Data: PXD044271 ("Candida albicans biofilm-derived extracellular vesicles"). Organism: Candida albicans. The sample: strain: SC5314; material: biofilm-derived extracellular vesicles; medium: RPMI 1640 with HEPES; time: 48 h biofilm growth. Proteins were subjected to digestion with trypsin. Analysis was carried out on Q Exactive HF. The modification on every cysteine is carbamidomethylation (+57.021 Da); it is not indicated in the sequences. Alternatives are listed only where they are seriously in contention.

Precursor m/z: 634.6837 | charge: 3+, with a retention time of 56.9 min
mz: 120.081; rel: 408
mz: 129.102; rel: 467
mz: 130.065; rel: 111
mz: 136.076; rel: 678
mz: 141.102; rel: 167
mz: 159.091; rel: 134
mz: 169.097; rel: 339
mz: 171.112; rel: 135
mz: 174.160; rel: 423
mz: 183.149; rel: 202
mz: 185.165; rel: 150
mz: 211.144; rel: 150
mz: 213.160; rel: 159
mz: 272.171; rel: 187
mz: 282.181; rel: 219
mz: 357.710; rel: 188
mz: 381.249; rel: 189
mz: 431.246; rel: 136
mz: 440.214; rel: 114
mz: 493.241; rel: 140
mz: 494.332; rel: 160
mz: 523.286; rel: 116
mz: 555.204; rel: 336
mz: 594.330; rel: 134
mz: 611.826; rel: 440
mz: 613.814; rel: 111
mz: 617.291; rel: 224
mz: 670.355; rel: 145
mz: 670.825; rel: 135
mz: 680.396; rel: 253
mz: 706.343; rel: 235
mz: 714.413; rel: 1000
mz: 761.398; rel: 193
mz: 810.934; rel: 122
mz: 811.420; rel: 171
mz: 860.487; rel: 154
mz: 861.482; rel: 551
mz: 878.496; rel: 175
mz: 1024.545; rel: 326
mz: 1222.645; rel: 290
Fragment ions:
714.413,y6
136.076,imm(Y)
861.482,y7
129.102,y1-H2O
611.826,y10 2+
120.081,imm(F)
169.097,b2
1024.545,y8
1222.645,y10
680.396,b7
282.181,b3
183.149,internal PI-CO
761.398,y13 2+
381.249,b4
357.710,y6 2+
878.496,b9
141.102,a2
494.332,b5
213.160,internal IV
860.487,b9-H2O
211.144,internal PI
185.165,internal IV-CO
431.246,y7 2+
810.934,y14 2+
440.214,internal PENV
Top hit: APIVIADPTYFPENVKK
Confidence in the match: confident, 99%
Chemical formula: C90H140N20O25
Error: -0.3 ppm
Bonds covered: 8 of 16
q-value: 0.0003
Source protein: Rab GDP dissociation inhibitor (GDI1, A0A1D8PFX8)
Location: 280-296
Residues the ladder does not order: A1-P2, A6-D7, P8-T9, P12-K17